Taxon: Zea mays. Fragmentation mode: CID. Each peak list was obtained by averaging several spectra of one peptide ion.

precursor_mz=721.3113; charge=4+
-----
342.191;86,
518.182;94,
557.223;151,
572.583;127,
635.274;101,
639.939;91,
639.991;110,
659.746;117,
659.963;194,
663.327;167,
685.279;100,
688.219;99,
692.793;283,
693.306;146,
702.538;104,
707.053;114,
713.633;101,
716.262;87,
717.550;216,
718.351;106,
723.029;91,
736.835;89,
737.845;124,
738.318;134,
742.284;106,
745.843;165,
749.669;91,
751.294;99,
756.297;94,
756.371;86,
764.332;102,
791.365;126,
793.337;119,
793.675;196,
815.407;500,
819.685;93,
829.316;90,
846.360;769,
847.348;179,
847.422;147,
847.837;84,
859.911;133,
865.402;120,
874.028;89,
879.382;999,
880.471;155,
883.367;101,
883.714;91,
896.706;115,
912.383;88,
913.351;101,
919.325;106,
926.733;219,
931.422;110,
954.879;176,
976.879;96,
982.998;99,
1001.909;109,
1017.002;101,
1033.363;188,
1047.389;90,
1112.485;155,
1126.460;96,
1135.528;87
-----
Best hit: DMVC[+57.0215]MHMQMLDQHLHC[+57.0215]PTFGTHR
Probability: 90%
Modified residues: carbamidomethylation on C4 and carbamidomethylation on C16
Calculated mass: 2881.2161 Da
Peak identities:
-----
342.191;86 none,
518.182;94 none,
557.223;151 none,
572.583;127 none,
635.274;101 none,
639.939;91 none,
639.991;110 none,
659.746;117 none,
659.963;194 y16+++,
663.327;167 none,
685.279;100 none,
688.219;99 none,
692.793;283 none,
693.306;146 none,
702.538;104 none,
707.053;114 none,
713.633;101 none,
716.262;87 none,
717.550;216 none,
718.351;106 y6,
723.029;91 none,
736.835;89 y12-H2O++,
737.845;124 none,
738.318;134 none,
742.284;106 none,
745.843;165 y12++,
749.669;91 none,
751.294;99 none,
756.297;94 none,
756.371;86 none,
764.332;102 none,
791.365;126 none,
793.337;119 none,
793.675;196 none,
815.407;500 y7,
819.685;93 none,
829.316;90 b13++,
846.360;769 y20+++,
847.348;179 none,
847.422;147 none,
847.837;84 none,
859.911;133 y14++,
865.402;120 none,
874.028;89 none,
879.382;999 y21+++,
880.471;155 none,
883.367;101 none,
883.714;91 none,
896.706;115 none,
912.383;88 none,
913.351;101 none,
919.325;106 none,
926.733;219 none,
931.422;110 none,
954.879;176 none,
976.879;96 none,
982.998;99 none,
1001.909;109 none,
1017.002;101 none,
1033.363;188 b8,
1047.389;90 none,
1112.485;155 y9,
1126.460;96 none,
1135.528;87 none
-----